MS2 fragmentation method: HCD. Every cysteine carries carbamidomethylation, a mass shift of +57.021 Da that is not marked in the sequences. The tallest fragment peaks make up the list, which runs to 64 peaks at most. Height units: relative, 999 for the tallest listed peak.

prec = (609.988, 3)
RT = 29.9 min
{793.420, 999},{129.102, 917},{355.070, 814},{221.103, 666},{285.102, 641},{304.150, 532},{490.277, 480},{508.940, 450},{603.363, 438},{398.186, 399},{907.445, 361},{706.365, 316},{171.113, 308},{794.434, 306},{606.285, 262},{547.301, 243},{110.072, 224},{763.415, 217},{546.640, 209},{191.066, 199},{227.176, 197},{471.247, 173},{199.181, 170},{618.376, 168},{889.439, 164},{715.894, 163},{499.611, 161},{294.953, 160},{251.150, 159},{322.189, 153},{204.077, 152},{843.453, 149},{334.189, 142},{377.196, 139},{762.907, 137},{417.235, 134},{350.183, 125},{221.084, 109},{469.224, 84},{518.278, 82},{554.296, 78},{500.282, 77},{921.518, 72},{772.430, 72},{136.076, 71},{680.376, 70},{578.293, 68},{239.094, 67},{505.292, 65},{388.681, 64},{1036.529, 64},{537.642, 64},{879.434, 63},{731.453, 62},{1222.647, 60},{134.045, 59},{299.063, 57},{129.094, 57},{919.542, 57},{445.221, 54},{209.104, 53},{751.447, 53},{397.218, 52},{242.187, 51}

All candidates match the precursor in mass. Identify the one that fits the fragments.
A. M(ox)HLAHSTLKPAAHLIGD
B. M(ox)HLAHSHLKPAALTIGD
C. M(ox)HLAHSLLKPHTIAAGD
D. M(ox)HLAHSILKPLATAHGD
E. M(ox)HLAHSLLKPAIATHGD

Candidate A, M(ox)HLAHSTLKPAAHLIGD. The b and y ion matches total 19 for A, 12 for B, 9 for C, 9 for D and 9 for E.

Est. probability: 99%
Peak labels: H immonium (110.072) | y1 (134.045) | int IG (171.113) | y2 (191.066) | int LI-CO (199.181) | int AH (209.104) | b2-CH4SO (221.103) | int LI (227.176) | int LK (242.187) | int HL (251.150) | b2 (285.102) | y3 (304.150) | int HLA (322.189) | b3-CH4SO (334.189) | int PAAH (377.196) | b7-H2O++ (388.681) | y8++ (397.218) | b3 (398.186) | y4 (417.235) | b8-H2O++ (445.221) | b4 (469.224) | int PAAHL (490.277) | b9++ (518.278) | y5 (554.296) | int PAAHLI (603.363) | b5 (606.285) | y13++ (680.376) | b13++ (706.365) | y14++ (715.894) | b14++ (762.907) | b14++ isotope (763.415) | y15++ (772.430) | y8 (793.420) | b8-CH4SO (843.453) | b8-H2O (889.439) | b8 (907.445) | y9 (921.518)